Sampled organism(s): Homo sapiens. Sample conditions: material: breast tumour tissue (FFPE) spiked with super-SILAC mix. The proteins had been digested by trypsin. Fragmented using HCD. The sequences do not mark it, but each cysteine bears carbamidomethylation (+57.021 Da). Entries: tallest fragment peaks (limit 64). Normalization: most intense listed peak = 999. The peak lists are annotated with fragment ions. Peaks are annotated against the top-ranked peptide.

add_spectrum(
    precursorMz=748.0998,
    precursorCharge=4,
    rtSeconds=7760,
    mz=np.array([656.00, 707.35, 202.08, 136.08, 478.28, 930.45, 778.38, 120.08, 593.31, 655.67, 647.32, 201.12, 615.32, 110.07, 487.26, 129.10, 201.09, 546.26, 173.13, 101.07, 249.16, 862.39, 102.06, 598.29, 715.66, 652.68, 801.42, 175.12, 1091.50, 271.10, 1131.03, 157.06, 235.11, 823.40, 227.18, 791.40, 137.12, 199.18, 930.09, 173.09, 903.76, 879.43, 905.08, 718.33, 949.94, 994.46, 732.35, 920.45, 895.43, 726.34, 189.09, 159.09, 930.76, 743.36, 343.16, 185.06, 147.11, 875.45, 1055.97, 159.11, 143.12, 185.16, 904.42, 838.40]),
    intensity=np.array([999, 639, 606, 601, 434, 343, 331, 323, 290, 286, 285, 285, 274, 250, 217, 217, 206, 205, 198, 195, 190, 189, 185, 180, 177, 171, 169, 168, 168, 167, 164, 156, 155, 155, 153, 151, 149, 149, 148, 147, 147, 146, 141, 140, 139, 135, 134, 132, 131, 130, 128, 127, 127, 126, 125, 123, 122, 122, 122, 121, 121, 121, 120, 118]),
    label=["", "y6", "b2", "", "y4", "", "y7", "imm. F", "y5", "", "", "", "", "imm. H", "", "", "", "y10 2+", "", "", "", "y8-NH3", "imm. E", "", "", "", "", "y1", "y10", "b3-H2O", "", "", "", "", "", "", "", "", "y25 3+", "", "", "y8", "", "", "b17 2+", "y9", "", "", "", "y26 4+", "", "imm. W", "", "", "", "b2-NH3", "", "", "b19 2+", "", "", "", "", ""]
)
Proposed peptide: SNSVEM(+15.99)DWVLKHTGPNSPDTANDGFVR - 90%
Elemental formula: C127H193N37O45S | Monoisotopic mass: 2988.3672 Da | Error: +1.0 ppm | Intensity explained: 37% | Bonds covered: 10 of 26 | Protein's organism: Homo sapiens | Precursor neutral mass: 2988.370 Da